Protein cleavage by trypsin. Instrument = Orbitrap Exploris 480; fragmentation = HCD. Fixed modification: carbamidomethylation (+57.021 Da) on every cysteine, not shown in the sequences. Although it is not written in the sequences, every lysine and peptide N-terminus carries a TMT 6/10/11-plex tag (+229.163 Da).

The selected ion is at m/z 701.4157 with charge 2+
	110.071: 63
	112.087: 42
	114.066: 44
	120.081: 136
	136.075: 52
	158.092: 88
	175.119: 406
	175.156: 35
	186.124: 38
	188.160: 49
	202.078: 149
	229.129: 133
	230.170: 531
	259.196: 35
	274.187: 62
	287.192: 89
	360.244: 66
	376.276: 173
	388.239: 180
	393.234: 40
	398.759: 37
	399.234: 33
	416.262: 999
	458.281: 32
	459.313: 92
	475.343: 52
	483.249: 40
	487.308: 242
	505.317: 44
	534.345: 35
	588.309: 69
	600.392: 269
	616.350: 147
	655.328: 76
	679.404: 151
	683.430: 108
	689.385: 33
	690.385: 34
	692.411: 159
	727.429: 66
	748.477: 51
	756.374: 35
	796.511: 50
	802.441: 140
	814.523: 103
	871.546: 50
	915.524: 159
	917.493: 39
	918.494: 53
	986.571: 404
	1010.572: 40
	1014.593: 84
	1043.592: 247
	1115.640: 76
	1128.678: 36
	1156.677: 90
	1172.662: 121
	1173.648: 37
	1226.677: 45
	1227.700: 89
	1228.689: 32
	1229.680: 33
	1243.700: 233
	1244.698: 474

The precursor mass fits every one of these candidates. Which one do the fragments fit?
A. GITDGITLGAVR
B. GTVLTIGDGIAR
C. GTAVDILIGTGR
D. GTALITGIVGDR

Result: B, GTVLTIGDGIAR. b and y ion matches: 6 for A, 16 for B, 6 for C and 7 for D.

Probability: 99%
Ions assigned: imm(R-NH3) 112.09, y1-NH3+ 158.09, y1+ 175.12, y2-NH3+ 229.13, tag ion 230.17, a1+ 259.20, b1+ 287.19, a2+ 360.24, b2+ 388.24, y4-NH3+ 399.23, y4+ 416.26, a3+ 459.31, b3+ 487.31, y6+ 588.31, b4+ 600.39, b5-H2O+ 683.43, prec-H2O++ 692.41, b6-H2O+ 796.51, y8+ 802.44, b6+ 814.52, b7+ 871.55, y9+ 915.52, b8+ 986.57, y10+ 1014.59, b9+ 1043.59, y11+ 1115.64, a10+ 1128.68, b10+ 1156.68